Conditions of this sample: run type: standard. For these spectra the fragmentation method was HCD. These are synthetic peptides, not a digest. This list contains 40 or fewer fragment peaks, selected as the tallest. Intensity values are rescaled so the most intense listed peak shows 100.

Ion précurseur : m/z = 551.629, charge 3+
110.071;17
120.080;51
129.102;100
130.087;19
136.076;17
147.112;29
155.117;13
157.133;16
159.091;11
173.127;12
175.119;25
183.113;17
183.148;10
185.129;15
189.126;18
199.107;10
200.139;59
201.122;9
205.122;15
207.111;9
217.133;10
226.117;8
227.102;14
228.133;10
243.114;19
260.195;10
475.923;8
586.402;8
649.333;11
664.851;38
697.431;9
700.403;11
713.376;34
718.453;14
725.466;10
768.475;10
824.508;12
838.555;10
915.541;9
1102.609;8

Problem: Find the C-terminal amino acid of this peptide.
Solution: Lysine (K)

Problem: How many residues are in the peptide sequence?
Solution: It contains 14 residues.

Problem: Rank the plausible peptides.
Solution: NLPPEYDTHGRILK (0.99)

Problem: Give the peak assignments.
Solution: y1 = 147.112 | y2 = 260.195 | y5 = 586.402 | y7 = 824.508 | y11++ = 664.851 | y12++ = 713.376 | y12+++ = 475.923 | b2 = 228.133 | y1-H2O = 129.102 | y1-NH3 = 130.087 | a2 = 200.139 | Imm-H = 110.071 | Imm-Y = 136.076